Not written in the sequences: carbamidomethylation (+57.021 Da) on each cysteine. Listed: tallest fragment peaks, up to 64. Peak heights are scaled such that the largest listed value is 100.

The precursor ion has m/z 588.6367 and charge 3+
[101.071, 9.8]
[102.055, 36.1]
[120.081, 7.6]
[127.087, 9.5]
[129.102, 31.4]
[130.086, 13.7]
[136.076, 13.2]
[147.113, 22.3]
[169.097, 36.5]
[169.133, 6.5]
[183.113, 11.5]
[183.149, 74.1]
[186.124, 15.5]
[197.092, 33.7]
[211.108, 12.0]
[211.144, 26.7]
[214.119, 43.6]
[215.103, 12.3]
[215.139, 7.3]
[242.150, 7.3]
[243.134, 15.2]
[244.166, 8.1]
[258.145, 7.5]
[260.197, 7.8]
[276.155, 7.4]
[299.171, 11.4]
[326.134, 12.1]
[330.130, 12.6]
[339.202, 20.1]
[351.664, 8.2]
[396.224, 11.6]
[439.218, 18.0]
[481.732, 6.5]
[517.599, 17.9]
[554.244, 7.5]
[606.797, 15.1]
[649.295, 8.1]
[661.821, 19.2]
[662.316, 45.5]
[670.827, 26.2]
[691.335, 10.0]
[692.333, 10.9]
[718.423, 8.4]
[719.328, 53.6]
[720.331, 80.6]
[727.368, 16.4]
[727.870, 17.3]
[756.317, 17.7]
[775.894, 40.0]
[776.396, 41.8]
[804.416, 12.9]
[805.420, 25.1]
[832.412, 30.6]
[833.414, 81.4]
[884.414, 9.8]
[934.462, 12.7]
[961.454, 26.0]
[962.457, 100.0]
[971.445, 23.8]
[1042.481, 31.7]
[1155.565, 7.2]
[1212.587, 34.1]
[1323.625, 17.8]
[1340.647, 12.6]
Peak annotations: {"147.113": "y_1 +K", "276.155": "y_2 +E", "439.218": "y_3 +Y", "554.244": "y_4 +D", "756.317": "y_5 +W(+15.99)", "884.414": "y_6 +K", "971.445": "y_7 +S", "1042.481": "y_8 +A", "1155.565": "y_9 +L", "1212.587": "y_10 +G", "606.797": "y_10 2+", "1340.647": "y_11 +Q", "670.827": "y_11 2+", "727.368": "y_12 2+ +I", "775.894": "y_13 2+ +P", "517.599": "y_13 3+", "214.119": "b_2 +VN", "129.102": "y_1-H2O", "130.086": "y_1-NH3", "258.145": "y_2-H2O", "211.108": "y_3-H2O 2+", "1323.625": "y_11-NH3", "661.821": "y_11-H2O 2+", "662.316": "y_11-NH3 2+", "197.092": "b_2-NH3", "186.124": "a_2", "242.150": "int GLA", "299.171": "int IQG", "339.202": "int PIQ", "396.224": "int PIQG", "101.071": "Q immonium", "102.055": "E immonium", "136.076": "Y immonium", "727.870": "y_12 2+ isotope", "776.396": "y_13 2+ isotope"}
Candidates: {"VNPIQGLASKW(+15.99)DYEK": "fairly confident, 90%"}
Modifications: oxidation on W11
Elemental formula: C80H122N20O25
Calculated monoisotopic mass: 1762.8890 Da
Error: -0.4 ppm
From protein: Cytochrome c oxidase subunit 4 isoform 1, mitochondrial (COX4I1, P13073)
Residues: 150-164
Observed mass: 1762.888 Da

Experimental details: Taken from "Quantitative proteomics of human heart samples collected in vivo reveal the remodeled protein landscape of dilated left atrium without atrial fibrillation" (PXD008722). The sample material stems from Homo sapiens. Sample conditions: material: right atrium biopsy; clinical group: mitral valve regurgitation; fraction: 1. Protease: trypsin. MS instrument: Q Exactive | fragmentation: HCD.